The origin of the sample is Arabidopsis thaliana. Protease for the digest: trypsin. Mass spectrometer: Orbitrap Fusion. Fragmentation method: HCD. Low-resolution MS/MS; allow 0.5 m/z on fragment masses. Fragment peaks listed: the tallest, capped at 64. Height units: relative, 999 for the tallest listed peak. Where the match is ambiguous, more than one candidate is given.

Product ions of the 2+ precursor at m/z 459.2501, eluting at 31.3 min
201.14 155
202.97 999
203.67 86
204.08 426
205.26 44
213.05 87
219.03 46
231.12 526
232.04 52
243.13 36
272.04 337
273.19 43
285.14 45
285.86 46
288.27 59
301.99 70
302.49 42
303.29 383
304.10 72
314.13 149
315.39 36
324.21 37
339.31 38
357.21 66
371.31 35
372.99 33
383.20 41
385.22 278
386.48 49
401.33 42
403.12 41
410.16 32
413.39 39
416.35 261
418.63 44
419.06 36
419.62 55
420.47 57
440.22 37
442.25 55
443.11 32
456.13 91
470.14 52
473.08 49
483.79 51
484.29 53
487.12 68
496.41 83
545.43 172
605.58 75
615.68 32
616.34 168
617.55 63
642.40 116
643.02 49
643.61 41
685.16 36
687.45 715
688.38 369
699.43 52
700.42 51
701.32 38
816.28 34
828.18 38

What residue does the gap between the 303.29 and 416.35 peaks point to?
The spacing of 113.06 matches leucine or isoleucine (L/I), whose residue mass is 113.08.

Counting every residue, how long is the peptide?
It has 9 residues.

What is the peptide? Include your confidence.
TEAAELVGK (99%)

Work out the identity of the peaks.
303.29 y3, 416.35 y4, 545.43 y5, 616.34 y6, 687.45 y7, 231.12 b2, 213.05 b2-H2O, 484.29 b5-H2O, 202.97 a2, 688.38 y7+i

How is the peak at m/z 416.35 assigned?
m/z 416.35 = y4; the last 4 residues (LVGK), charge 1+.